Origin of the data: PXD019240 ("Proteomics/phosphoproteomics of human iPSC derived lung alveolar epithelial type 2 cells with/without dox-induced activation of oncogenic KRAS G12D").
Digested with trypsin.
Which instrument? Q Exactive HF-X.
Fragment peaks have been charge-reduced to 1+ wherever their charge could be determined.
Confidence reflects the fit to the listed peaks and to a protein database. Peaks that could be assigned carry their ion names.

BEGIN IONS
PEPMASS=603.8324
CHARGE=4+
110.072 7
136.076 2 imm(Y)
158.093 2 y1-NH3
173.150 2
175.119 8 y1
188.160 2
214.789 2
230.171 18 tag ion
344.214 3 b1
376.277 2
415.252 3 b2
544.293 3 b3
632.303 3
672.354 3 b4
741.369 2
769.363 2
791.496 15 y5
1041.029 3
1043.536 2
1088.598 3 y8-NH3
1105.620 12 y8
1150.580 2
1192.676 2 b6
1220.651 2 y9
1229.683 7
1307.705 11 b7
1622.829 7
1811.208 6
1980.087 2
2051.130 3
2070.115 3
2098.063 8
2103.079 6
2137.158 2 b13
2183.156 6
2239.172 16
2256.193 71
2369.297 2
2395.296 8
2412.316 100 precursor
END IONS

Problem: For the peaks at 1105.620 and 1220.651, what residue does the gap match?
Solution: The distance between the peaks is 115.031, which fits the residue mass of aspartate (D), 115.027.

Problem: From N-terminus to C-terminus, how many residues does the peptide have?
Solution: The peptide has 15 residues.

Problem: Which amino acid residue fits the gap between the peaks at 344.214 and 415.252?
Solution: Measured gap 71.038 versus residue mass 71.037: a match to alanine (A).

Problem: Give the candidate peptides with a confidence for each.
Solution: (tmt)-NAEQYK(tmt)DQADK(tmt)ASTR 0.99

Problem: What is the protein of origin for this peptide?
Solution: Myosin-9 (MYH9, P35579), residues 1857 to 1871.

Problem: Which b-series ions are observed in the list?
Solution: b1, b2, b3, b4, b6, b7 and b13.